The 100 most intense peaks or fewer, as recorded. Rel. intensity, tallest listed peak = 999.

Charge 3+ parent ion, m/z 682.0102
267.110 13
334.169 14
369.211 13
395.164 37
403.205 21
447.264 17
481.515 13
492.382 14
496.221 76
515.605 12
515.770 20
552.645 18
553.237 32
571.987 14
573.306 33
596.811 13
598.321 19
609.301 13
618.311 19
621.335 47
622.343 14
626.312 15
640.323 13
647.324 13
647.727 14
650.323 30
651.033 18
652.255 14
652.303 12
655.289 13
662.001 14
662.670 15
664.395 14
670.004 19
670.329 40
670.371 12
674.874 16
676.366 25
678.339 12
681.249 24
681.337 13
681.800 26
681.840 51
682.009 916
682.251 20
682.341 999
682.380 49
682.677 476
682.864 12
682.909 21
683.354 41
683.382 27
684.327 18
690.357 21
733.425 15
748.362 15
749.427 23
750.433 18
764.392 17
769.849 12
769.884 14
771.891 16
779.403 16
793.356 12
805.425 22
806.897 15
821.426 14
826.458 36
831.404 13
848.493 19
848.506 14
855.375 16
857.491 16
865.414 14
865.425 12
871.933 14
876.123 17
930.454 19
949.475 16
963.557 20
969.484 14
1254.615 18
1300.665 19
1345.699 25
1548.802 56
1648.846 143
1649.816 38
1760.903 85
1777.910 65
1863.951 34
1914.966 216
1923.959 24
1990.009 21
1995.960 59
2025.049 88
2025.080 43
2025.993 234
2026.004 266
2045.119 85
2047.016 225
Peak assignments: y5 at 621.335, y6 at 749.427, y7 at 848.493, y14 at 1548.802, y15 at 1649.816, y16 at 1777.910, y17 at 1914.966, b2 at 267.110, b3 at 395.164, b4 at 496.221, b5 at 553.237, b8 at 865.414, b14²⁺ at 769.849, y16-NH3 at 1760.903, y17-NH3²⁺ at 949.475, parent³⁺ at 682.009, y5 13C at 622.343, parent³⁺ 13C at 682.341, parent³⁺ 13C2 at 682.677, y6 13C at 750.433
Proposed sequence: (ac)-SHQTGIQASEDVKDIFAR (confidence 99%)
Modified residues: acetylation on the N-terminus; Formula: C87H138N26O31; Theoretical neutral mass: 2043.0021 Da; Mass error: +3.2 ppm; Backbone bonds with an ion: 10 of 17; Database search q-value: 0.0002; Neutral mass: 2043.009 Da; Order not shown by the fragments: I6-A8, S9-D11, I15-R18

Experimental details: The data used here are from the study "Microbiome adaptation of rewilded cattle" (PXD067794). Source organism: Bos taurus. The study examines the gut microbiome of a herd of rewilded cattle foraging on forest plants, grasses and seaweeds, using metagenomics, metaproteomics and plant DNA sequencing. Faecal samples from one collection period were analysed by metaproteomics to see which forages are digested and how microbial functions look. Recorded for this sample: material: feces; setting: rewilded free-ranging herd, forest and coastal foraging; extract: microbial cell protein, in-gel tryptic digest. The proteins were cleaved with trypsin. The instrument in this experiment was timsTOF Pro.